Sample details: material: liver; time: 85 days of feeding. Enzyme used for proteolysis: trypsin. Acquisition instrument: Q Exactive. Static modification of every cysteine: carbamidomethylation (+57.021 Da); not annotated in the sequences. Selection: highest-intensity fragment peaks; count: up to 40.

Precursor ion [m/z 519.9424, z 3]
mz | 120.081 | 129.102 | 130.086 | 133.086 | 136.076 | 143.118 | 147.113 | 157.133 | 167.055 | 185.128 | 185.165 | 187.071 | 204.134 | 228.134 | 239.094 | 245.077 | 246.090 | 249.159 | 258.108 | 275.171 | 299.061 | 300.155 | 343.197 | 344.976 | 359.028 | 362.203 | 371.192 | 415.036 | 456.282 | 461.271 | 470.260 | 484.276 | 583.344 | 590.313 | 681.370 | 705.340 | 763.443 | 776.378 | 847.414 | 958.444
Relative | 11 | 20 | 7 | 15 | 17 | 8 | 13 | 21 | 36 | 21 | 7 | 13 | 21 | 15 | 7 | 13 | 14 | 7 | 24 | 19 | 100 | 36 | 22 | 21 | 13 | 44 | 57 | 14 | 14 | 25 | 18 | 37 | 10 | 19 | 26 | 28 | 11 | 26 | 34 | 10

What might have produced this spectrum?
IADAIVQAADEVSAGK - firm, 99%

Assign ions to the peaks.
y1-H2O (129.102) | y1-NH3 (130.086) | y1 (147.113) | a2 (157.133) | b2 (185.128) | internal AD (187.071) | y2 (204.134) | internal VQ (228.134) | internal DE (245.077) | internal ADA (258.108) | y3 (275.171) | b3 (300.155) | a4 (343.197) | y4 (362.203) | b4 (371.192) | a5 (456.282) | y5 (461.271) | b5 (484.276) | b6 (583.344) | y6 (590.313) | y7 (705.340) | y8 (776.378) | y9 (847.414) | y10-NH3 (958.444)

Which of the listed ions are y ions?
y1, y2, y3, y4, y5, y6, y7, y8 and y9.